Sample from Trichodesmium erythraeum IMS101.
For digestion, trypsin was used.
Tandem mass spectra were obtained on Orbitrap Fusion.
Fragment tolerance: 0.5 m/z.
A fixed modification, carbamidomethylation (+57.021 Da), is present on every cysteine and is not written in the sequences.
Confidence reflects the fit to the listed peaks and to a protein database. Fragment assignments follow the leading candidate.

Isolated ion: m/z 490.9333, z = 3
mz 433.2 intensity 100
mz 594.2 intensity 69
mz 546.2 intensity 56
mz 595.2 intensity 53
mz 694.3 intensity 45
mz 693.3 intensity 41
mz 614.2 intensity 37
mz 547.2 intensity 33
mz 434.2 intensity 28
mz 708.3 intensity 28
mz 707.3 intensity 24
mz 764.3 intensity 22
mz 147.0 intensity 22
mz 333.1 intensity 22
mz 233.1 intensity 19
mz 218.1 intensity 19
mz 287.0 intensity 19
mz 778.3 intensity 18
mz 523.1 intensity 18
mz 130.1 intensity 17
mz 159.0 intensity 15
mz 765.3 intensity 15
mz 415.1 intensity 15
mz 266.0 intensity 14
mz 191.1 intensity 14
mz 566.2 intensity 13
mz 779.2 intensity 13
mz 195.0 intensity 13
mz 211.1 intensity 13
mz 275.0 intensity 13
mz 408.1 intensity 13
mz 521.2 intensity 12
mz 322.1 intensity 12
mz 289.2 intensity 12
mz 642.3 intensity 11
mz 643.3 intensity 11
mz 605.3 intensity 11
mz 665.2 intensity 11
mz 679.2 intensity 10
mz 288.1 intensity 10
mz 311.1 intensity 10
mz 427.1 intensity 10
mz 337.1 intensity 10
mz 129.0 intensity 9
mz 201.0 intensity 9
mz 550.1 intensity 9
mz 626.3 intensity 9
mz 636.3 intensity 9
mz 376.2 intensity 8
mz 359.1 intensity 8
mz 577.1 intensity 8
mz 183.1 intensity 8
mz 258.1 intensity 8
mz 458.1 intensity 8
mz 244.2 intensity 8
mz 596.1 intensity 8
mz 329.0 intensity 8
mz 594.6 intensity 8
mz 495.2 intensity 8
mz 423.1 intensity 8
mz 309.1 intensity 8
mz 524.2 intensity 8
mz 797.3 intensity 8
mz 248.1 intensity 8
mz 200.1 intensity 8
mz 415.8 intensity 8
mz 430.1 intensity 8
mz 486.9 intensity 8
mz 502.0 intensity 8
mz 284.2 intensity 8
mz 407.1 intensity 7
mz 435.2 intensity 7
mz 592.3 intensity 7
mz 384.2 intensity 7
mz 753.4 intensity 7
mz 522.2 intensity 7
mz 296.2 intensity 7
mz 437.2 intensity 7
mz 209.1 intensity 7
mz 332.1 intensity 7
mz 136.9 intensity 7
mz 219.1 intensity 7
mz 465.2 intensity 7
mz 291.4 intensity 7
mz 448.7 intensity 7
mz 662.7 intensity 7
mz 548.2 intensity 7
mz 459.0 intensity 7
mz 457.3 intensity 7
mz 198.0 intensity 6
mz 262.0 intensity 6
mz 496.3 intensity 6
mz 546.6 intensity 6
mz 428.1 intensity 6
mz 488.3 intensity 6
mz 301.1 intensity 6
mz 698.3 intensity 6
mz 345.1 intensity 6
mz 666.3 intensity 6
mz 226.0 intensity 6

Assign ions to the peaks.
147.0: y1 | 218.1: y2 | 289.2: y3 | 376.2: y4 | 433.2: y5 | 546.2: y6 | 693.3: y7 | 764.3: y8 | 195.0: b2 | 266.0: b3 | 337.1: b4 | 523.1: b5 | 594.2: b6 | 778.3: b8 | 662.7: b14²⁺ | 129.0: y1-H2O | 200.1: y2-H2O | 359.1: y4-NH3 | 415.1: y5-H2O | 248.1: b3-H2O | 566.2: a6 | 707.3: b7 or y14²⁺ | 159.0: immonium W | 434.2: y5 iso1 | 524.2: b5 iso1

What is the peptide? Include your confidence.
* GHAAWALAFIGSAAK (high, 99%)

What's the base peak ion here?
The ion observed at m/z 433.2 is y5. It represents the last 5 residues (GSAAK), charge 1+.

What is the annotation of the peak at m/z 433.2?
The signal at m/z 433.2 corresponds to y5, namely the last 5 residues (GSAAK), charge 1+.

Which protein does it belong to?
PBS lyase HEAT-like repeat (Tery_0978, Q117G5), residues 186 to 200.

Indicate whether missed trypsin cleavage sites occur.
No, none.